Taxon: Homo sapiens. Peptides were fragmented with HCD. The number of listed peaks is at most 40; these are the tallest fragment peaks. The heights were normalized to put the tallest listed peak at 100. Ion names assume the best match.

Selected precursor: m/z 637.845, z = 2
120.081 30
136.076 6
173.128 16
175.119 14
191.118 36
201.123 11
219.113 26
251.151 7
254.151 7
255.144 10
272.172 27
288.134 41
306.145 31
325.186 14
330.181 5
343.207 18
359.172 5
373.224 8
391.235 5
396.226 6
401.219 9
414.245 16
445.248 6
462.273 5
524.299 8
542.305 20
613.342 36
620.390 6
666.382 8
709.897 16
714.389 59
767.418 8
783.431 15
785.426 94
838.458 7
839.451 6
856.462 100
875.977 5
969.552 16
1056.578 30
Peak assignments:
120.081	imm F
173.128	internal SL-CO
175.119	y1
191.118	a2
201.123	internal SL
219.113	b2
255.144	y2-NH3
272.172	y2
288.134	b3-H2O
306.145	b3
343.207	y3
401.219	b4-H2O
414.245	y4
542.305	y5
613.342	y6
714.389	y7
767.418	y8-H2O
785.426	y8
838.458	y9-H2O
856.462	y9
969.552	y10
1056.578	y11
First choice: AFSLAATAQAAPR (prob. 0.99)
Modifications: none
Matched intensity: 83%
Backbone bonds with an ion: 11 of 12
From protein: KH domain-containing RNA-binding protein QKI (QKI, Q96PU8)
Taxon: Homo sapiens
Precursor neutral mass: 1273.675 Da